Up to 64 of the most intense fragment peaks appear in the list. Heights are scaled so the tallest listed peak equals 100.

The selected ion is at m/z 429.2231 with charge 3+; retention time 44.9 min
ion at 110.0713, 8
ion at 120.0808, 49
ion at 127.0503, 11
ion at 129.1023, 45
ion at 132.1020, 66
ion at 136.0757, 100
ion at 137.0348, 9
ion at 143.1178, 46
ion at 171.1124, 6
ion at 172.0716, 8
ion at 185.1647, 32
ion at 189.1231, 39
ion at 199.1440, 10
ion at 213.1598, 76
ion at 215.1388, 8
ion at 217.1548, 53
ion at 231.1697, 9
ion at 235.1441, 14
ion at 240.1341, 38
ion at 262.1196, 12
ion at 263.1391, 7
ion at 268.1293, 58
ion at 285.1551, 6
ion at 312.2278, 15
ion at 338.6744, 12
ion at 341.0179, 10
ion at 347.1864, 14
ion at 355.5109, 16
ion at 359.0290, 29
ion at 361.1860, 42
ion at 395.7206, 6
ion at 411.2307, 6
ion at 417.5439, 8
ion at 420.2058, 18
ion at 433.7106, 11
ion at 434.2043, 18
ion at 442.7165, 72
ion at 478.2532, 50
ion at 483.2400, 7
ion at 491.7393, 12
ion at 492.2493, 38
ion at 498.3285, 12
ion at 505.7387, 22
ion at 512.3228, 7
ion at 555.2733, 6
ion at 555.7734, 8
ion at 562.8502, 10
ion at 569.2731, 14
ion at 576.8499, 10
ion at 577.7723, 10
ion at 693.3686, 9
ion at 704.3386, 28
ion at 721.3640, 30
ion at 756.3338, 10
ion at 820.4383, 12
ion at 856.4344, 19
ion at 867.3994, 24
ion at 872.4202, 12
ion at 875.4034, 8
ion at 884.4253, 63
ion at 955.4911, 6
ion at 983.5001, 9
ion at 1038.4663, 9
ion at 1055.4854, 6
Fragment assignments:
  120.08 imm F
  132.10 y1
  136.08 imm Y
  171.11 y2-H2O
  172.07 int(NG)
  189.12 y2
  235.14 int(YV-CO)
  263.14 int(YV)
  285.16 y3-H2O
  361.19 b6++
  433.71 b7-H2O++
  434.20 b7-NH3++
  442.72 b7++
  483.24 b8-H2O++
  492.25 b8++
  569.27 b10-NH3++
  693.37 a6
  704.34 b6-NH3
  721.36 b6
  856.43 a7
  867.40 b7-NH3
  884.43 b7
  983.50 b8
Match: KDRSSFYVNGL, probability 99%
Modified residues: none
Formula: C57H88N16O18
Calculated monoisotopic mass: 1284.6463 Da
Mass error: +0.9 ppm
Explained intensity: 47%
Cleavages seen: 5 of 10

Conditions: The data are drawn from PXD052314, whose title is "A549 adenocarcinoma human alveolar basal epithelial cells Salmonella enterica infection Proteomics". Organisms in this study: Escherichia coli and Homo sapiens. Conditions of this sample: strain: A549; material: cells. Prep note: protease digestion skipped. Spectra were acquired by HCD fragmentation; the instrument was Orbitrap Exploris 480.